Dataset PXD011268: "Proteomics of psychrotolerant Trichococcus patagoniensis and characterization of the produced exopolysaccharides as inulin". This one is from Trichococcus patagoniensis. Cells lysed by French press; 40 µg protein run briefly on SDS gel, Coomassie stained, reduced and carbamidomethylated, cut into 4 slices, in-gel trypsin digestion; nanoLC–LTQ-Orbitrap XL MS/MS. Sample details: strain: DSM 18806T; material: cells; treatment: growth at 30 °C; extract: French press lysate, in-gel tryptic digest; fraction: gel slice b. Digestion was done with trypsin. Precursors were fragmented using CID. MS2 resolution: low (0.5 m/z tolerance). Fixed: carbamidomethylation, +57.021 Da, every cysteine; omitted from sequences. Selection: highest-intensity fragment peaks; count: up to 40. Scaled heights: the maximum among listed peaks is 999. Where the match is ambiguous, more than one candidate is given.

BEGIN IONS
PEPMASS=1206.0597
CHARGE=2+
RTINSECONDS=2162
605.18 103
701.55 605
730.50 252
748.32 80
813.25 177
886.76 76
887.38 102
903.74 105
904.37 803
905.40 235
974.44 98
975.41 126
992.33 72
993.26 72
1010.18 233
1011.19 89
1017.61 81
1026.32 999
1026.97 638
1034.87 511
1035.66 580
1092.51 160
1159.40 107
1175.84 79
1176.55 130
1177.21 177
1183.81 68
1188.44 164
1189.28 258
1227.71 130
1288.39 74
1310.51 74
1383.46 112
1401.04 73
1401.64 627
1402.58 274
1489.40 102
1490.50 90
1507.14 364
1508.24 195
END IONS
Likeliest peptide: LNDQGGYFDLAPTDLGENCRR
Confidence: strong, 90%
Molecular formula: C101H155N31O36S
Precursor error: +3.2 ppm
Explained intensity: 44%
Source protein: Glutamine synthetase (C8U37_111101, A0A2T5IJL2)
Stretches of unproven order: L1-N2, Q4-Y7, F8-D9, A11-D14, L15-E17, N18-R21
Identified fragments: y4 605.18; y7 904.37; y11 1288.39; y12 1401.64; y12²⁺ 701.55; y18²⁺ 1034.87; y19²⁺ 1092.51; b7 748.32; b9 1010.18; y7-NH3 887.38; b9-H2O 992.33; b11-H2O 1176.55; y7 M+1 905.40; b9 M+1 1011.19; y12 M+1 1402.58